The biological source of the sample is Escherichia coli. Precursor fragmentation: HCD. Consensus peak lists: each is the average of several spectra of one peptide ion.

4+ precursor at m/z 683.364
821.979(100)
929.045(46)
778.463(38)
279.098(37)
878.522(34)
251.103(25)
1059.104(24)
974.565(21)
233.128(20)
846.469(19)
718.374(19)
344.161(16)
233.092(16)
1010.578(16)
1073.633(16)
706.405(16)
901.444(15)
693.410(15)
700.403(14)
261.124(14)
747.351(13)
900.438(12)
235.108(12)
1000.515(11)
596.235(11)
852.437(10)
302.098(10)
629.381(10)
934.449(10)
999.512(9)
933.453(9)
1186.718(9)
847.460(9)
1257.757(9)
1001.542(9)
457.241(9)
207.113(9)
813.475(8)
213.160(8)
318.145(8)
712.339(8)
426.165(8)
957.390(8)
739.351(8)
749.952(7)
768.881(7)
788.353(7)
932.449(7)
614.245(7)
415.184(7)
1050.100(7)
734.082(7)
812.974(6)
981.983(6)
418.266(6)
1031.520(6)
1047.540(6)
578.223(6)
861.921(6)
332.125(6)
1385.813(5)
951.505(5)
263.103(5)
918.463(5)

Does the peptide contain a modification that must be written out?
Modifications to report: none.

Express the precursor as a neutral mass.
2729.427 Da, which is the difference m/z − 1.00728 multiplied by 4.

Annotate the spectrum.
y4 at 418.27; y7 at 718.37; y8 at 846.47; y9 at 974.57; y10 at 1073.63; y11 at 1186.72; y12 at 1257.76; y12++ at 629.38; y13 at 1385.81; y13++ at 693.41; y14++ at 749.95; y15++ at 778.46; y16++ at 821.98; y17++ at 878.52; y18++ at 929.05; y19++ at 1010.58; y20++ at 1059.10; y20+++ at 706.41; b2 at 279.10; b3 at 426.17; b5 at 614.25; y16-H2O++ at 812.97; y20-H2O++ at 1050.10; b5-H2O at 596.24; a2 at 251.10; int(FS-CO) at 207.11; int(LV) at 213.16; int(PY-CO) at 233.13; int(FS) at 235.11; int(PY) at 261.12; int(DF) at 263.10; y16-H2O++ 13C at 813.48; y8 13C at 847.46

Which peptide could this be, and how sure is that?
YDFSTPYTISGIQALVKKGNEGTIK
Assignment confidence: near certain, 99%

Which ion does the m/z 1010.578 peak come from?
The peak at m/z 1010.578 is the ion y19++, which here means the last 19 residues (YTISGIQALVKKGNEGTIK), charge 2+.

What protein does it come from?
L-cystine-binding protein TcyJ (tcyJ, P0AEM9), residues 118 to 142.

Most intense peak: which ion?
The signal at m/z 821.979 is annotated y16++: the last 16 residues (SGIQALVKKGNEGTIK), charge 2+.